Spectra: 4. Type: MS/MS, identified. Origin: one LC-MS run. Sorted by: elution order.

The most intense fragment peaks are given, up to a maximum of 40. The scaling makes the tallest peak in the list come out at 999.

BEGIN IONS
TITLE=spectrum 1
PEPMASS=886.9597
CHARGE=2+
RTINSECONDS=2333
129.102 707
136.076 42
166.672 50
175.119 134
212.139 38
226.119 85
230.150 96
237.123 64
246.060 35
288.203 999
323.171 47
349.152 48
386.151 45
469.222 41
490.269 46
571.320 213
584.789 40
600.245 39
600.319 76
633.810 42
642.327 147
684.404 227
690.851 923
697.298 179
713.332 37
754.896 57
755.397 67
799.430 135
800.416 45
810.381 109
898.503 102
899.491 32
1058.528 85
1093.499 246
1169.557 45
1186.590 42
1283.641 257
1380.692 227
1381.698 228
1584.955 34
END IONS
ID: YTKPPQC[+57.0215]VDIPADLR
Conf.: 0.99
Intensity explained: 77%
Organism: Homo sapiens
Neutral mass: 1771.905 Da
Identified fragments:
mz,ion
288.203,y2
690.851,y12^2
1283.641,y11
1381.698,y12+i
684.404,y6
1380.692,y12
571.320,y5
697.298,internal PPQC[+57.0215]VD
642.327,y11^2
799.430,y7
175.119,y1
898.503,y8
230.150,internal TK
1058.528,y9
226.119,internal PQ
755.397,y13^2+i
237.123,a2
754.896,y13^2
323.171,internal PPQ
490.269,b4
1169.557,y10-17
386.151,internal PQC[+57.0215]
633.810,y11-17^2
1186.590,y10
136.076,Imm-Y
584.789,y10-18^2
600.245,internal PQC[+57.0215]VD
212.139,internal TK-18
713.332,internal PQC[+57.0215]VDI

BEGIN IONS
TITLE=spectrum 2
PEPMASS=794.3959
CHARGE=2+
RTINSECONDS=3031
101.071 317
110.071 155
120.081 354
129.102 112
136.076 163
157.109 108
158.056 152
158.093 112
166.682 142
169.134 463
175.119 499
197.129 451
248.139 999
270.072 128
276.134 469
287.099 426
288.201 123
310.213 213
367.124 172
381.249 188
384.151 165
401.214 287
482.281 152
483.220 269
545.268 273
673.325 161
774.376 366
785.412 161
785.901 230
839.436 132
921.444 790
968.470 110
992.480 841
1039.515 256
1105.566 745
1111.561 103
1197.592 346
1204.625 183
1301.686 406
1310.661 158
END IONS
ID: [+43.0058]-NEPVLAFTQGSPER
Conf.: 0.99
Intensity explained: 68%
Organism: Homo sapiens
Neutral mass: 1586.777 Da
Identified fragments:
mz,ion
992.480,y9
921.444,y8
1105.566,y10
175.119,y1
169.134,internal PV-28
197.129,internal PV
287.099,b2
1301.686,y12
774.376,y7
120.081,Imm-F
101.071,Imm-Q
401.214,y3
545.268,y5
483.220,b4
310.213,internal PVL
381.249,internal PVLA
1204.625,y11
367.124,b3-17
384.151,b3
673.325,y6
158.056,b1
270.072,b2-17
158.093,y1-17
157.109,y1-18

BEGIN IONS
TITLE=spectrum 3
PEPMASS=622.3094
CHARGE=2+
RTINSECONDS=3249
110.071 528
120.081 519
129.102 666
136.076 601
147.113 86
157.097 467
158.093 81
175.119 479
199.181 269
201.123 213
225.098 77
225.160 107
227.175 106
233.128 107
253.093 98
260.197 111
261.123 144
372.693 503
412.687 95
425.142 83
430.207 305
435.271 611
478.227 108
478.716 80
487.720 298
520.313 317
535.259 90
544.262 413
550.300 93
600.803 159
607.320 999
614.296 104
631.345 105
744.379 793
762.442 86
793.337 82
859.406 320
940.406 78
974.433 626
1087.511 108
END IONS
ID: [+43.0058]-LLDDHGDFIR
Conf.: 0.99
Intensity explained: 73%
Organism: Homo sapiens
Neutral mass: 1242.604 Da
Identified fragments:
mz,ion
607.320,y5
744.379,y6
129.102,a1
974.433,y8
435.271,y3
110.071,Imm-H
120.081,Imm-F
372.693,y6^2
175.119,y1
157.097,b1
544.262,y9^2
859.406,y7
430.207,y7^2
487.720,y8^2
1087.511,y9
253.093,internal DH
550.300,y4
425.142,internal DDHG
158.093,y1-17
225.098,internal DH-28

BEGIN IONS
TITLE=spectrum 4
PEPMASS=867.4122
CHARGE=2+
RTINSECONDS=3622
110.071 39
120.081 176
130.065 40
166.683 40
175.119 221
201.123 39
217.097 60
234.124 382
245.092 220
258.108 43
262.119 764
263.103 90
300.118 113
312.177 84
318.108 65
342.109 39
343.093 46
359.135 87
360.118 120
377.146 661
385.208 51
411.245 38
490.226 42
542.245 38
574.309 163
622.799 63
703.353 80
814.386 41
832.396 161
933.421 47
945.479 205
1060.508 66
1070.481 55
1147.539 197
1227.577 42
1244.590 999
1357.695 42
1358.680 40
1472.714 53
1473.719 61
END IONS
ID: NFDLPSDIEEYVHR
Conf.: 0.99
Intensity explained: 89%
Neutral mass: 1732.810 Da
Identified fragments:
mz,ion
1244.590,y10
262.119,b2
377.146,b3
234.124,a2
175.119,y1
245.092,b2-17
945.479,y7
1147.539,y9
120.081,Imm-F
574.309,y4
832.396,y6
360.118,b3-17
300.118,internal PSD
263.103,internal FD
359.135,b3-18
312.177,y2
703.353,y5
1060.508,y8
622.799,y10^2
1473.719,y12+i
1472.714,y12
490.226,b4
814.386,y6-18
110.071,Imm-H
542.245,internal PSDIE
411.245,y3

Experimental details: In terms of species, the sample is from Homo sapiens. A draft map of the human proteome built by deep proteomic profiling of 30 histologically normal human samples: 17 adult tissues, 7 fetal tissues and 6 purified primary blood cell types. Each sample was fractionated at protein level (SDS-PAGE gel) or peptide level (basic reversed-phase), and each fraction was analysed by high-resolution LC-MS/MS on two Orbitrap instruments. Sample details: clinical group: histologically normal; time: adult; material: kidney; extract: basic reversed-phase peptide fractionation; method: basic reversed-phase fractionation, LTQ Orbitrap Velos; fraction: 06. The spectra were recorded with HCD fragmentation.